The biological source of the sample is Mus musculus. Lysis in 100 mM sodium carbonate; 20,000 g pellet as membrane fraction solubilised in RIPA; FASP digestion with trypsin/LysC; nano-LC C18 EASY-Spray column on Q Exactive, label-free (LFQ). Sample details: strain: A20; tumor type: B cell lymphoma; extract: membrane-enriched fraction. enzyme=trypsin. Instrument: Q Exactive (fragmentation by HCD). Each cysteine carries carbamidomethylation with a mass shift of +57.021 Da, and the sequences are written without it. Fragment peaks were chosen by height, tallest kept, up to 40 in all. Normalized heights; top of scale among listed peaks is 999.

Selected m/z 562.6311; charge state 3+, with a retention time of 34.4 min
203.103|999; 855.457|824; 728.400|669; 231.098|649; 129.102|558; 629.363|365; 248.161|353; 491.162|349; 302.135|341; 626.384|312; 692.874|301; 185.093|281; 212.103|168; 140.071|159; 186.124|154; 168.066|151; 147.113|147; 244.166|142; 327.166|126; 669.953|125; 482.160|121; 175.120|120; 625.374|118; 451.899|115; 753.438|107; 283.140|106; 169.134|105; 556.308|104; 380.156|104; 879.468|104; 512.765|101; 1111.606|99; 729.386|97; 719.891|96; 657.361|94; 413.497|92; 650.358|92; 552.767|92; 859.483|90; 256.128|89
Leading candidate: TEAATTAGKPEPNAVTK [99%]
Molecular formula: C71H120N20O27
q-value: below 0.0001
Protein: Microtubule-associated protein 4 (Map4, P27546)
Species: Mus musculus
Stretches of unproven order: T1-E2, A7-K9, P10-E11, P12-V15
Ions assigned: 203.103 (a2+), 855.457 (y8+), 728.400 (y15++), 231.098 (b2+), 129.102 (y1-H2O+), 629.363 (y6+), 248.161 (y2+), 302.135 (b3+), 692.874 (y14++), 212.103 (internal PN), 186.124 (internal GK), 147.113 (y1+), 283.140 (internal PNA), 556.308 (y11++), 1111.606 (y11+), 719.891 (y15-NH3++), 657.361 (y13++)